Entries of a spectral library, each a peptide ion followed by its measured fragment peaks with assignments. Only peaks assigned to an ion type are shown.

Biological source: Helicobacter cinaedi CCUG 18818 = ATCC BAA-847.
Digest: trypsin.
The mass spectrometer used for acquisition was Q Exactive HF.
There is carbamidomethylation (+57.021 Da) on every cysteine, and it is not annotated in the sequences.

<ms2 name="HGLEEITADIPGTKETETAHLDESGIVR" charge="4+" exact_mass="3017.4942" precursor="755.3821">
<mz_values>110.072 171.112 175.119 195.088 288.119 290.161 381.693 383.194 390.698 417.207 437.214 513.269 531.328 566.257 647.329 660.369 679.342 685.030 762.381 775.394 778.882 780.385 842.928 851.422 888.480 893.448 921.963 961.485 966.453 970.490 1025.534 1079.536 1197.628 1427.719</mz_values>
<intensity_values>42 7 16 14 20 7 12 7 10 9 9 22 11 22 58 21 38 7 12 40 10 12 12 7 37 11 15 13 91 100 17 22 9 8</intensity_values>
<label>"imm(H)" "internal-GL" "y1" "b2" "internal-TAD" "b3-H2O" "b7-H2O²⁺" "internal-DIPG" "b7²⁺" "b8-H2O²⁺" "b4" "y9²⁺" "y5" "b5" "y18³⁺" "y6" "b6" "y19³⁺" "b7-H2O" "y7" "y14²⁺" "b7" "y15²⁺" "b8" "y8" "y16²⁺" "y17²⁺" "y18-H2O²⁺" "b9" "y18²⁺" "y9" "b10" "y11" "y13"</label>
</ms2>
Probability: 99%

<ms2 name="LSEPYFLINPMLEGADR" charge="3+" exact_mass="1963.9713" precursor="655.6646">
<mz_values>102.055 120.081 136.076 173.128 175.119 183.113 201.105 201.124 227.174 228.135 229.101 233.128 261.123 312.155 342.182 408.192 418.203 444.718 521.276 529.234 547.246 634.360 660.331 719.339 737.352 791.368 850.432 888.424 985.440 1002.465 1115.544</mz_values>
<intensity_values>8 24 9 12 30 15 15 9 8 10 14 9 35 12 7 37 53 23 27 13 46 11 93 21 10 24 17 100 8 25 19</intensity_values>
<label>"imm(E)" "imm(F)" "imm(Y)" "a2" "y1" "b2-H2O" "internal-PM-CO" "b2" "internal-LI" "internal-IN" "internal-PM" "internal-PY-CO" "internal-PY" "b3-H2O" "internal-PML" "internal-PYF" "y4" "y8²⁺" "internal-PYFL" "y5-H2O" "y5" "internal-PYFLI" "y6" "b6-H2O" "b6" "y7" "b7" "y8" "y9-NH3" "y9" "y10"</label>
</ms2>
Probability: 99%